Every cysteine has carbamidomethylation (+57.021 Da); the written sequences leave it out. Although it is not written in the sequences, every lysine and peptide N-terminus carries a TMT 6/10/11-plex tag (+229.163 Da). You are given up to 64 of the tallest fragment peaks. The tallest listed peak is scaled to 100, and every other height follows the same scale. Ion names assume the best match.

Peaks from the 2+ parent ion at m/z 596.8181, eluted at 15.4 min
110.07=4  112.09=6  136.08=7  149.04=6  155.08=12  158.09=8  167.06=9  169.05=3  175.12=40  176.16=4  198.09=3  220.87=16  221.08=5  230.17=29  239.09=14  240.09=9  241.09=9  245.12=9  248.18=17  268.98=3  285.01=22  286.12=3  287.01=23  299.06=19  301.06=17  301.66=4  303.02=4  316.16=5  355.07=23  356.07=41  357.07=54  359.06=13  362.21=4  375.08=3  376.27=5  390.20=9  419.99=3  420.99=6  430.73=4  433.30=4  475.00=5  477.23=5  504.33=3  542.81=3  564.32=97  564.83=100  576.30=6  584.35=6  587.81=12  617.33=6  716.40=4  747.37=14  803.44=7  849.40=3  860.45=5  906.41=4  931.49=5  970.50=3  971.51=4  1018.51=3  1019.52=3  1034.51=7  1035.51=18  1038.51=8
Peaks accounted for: 175.12 is y1 +R | 617.33 is y6 | 716.40 is y7 +V | 803.44 is y8 +S | 390.20 is b1 +C | 477.23 is b2 +S | 576.30 is b3 +V | 747.37 is b5 +GN | 860.45 is b6 +I | 931.49 is b7 +A | 1018.51 is b8 +S | 158.09 is y1-NH3 | 245.12 is y2-NH3 | 316.16 is y3-NH3 | 362.21 is a1 | 587.81 is parent-H2O^2 | 112.09 is immonium R-NH3 | 230.17 is tag ion
Proposed peptides:
1) CSVGNIASR (confidence 99%)
Mods: only the fixed ones; Precursor mass error: -1.4 ppm; Matched intensity: 22%; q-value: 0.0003; Specificity: one end was not made by the enzyme

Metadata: Sample source (organism): Oceanidesulfovibrio marinus. Proteolysis was carried out with trypsin. Spectra were acquired by HCD fragmentation; the instrument was Q Exactive Plus.